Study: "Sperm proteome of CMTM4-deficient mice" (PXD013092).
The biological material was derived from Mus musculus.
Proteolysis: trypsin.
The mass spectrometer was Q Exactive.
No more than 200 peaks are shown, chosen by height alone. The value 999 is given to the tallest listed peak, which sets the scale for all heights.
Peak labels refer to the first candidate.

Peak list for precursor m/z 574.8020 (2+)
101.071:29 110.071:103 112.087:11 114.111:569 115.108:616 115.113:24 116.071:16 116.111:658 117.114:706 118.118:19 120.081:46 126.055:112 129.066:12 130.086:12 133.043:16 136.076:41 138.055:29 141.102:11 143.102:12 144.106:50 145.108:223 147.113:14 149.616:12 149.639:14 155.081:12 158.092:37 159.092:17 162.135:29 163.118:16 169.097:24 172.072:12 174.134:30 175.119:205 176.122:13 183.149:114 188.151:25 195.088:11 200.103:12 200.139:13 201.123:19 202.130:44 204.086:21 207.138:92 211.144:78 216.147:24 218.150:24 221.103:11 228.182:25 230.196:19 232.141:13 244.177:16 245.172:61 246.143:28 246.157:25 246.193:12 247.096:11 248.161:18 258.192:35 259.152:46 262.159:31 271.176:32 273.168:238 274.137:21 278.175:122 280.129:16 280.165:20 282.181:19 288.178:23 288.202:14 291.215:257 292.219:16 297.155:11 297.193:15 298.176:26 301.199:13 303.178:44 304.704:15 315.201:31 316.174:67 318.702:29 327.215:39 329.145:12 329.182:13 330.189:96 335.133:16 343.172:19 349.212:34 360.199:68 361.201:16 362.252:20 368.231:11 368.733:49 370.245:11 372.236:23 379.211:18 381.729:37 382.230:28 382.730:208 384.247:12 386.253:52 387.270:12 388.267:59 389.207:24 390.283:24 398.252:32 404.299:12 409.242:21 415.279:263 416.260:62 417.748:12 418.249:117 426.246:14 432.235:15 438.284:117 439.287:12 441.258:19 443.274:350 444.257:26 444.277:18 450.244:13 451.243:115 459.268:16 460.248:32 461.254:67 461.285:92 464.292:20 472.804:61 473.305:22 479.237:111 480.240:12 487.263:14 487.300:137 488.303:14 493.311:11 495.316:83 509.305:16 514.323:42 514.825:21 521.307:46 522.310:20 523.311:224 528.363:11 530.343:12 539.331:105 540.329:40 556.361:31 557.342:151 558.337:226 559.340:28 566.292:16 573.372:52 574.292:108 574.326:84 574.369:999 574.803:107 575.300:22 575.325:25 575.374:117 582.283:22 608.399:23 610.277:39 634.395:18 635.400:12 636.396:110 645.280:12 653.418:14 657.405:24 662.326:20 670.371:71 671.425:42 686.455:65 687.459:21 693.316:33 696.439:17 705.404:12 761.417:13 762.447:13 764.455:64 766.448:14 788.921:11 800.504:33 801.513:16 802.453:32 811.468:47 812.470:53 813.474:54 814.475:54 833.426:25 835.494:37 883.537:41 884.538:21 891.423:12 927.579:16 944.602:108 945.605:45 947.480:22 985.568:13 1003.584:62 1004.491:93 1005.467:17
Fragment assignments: 291.215 y1 +K[iTRAQ4plex], 438.284 y2 +F, 539.331 y3 +T, 670.371 y4 +M, 947.480 y6 +NY, 202.130 b1 +[iTRAQ4plex]-G, 316.174 b2 +N, 479.237 b3 +Y, 610.277 b4 +M, 693.316 b5-H2O, 174.134 a1, 288.178 a2, 451.243 a3, 582.283 a4, 566.292 p-NH3++, 574.803 p++, 120.081 Imm-F, 136.076 Imm-Y, 145.108 intact tag, 114.111 reporter ion, 115.108 reporter ion, 115.113 reporter ion, 116.111 reporter ion, 117.114 reporter ion, 118.118 reporter ion iso1, 292.219 y1 iso1, 439.287 y2 iso1, 480.240 b3 iso1, 575.300 p++ iso1
Assignment: [iTRAQ4plex]-GNYMTFK[iTRAQ4plex] (99%)
Chemical formula: C47[13C]6H81N11[15N]2O13S; Calculated mass: 1147.5940 Da; Precursor error: -3.9 ppm; Matched intensity: 33%; Protein match: ATP-binding cassette sub-family F member 1 (Abcf1, Q6P542); Protein positions: 523-529; Organism: Mus musculus; Residues whose order the peaks leave open: none